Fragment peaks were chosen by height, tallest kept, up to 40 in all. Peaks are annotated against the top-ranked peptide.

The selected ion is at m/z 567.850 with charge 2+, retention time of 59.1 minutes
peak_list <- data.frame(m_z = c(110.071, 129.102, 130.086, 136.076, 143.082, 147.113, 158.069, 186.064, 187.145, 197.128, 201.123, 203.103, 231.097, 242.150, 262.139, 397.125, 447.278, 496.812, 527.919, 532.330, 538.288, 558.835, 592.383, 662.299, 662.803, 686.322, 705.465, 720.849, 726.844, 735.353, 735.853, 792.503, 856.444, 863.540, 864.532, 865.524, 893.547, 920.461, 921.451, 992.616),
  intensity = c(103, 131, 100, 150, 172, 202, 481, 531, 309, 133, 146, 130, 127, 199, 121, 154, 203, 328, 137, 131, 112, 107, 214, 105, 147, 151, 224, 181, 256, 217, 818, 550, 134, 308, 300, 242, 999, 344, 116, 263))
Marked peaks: 129.102: y1-H2O+ | 130.086: y1-NH3+ | 143.082: b2+ | 147.113: y1+ | 242.150: b3+ | 447.278: y8++ | 496.812: y9++ | 532.330: y10++ | 592.383: y5+ | 705.465: y6+ | 792.503: y7+ | 893.547: y8+ | 992.616: y9+
Possible peptides:
1) AAVTSLFAKVK (99%)
Molecular formula: C53H91N13O14; Theoretical neutral mass: 1133.6808 Da; Share of listed intensity explained: 38%; Cleavages seen: 7 of 10; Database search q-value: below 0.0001; Source protein: Hemoglobin fetal subunit beta (P02081); Position in protein: 8-18; Neutral mass: 1133.685 Da

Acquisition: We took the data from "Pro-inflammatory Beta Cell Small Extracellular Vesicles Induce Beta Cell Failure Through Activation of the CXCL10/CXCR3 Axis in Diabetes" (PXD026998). This one is from Mus musculus. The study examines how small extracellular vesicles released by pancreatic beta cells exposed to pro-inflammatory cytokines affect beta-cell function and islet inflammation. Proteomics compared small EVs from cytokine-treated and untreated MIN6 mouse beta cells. Conditions of this sample: strain: MIN6; material: small extracellular vesicles from beta cells. Digestion of the proteins employed trypsin. Instrument and fragmentation method: Orbitrap Fusion Lumos, HCD.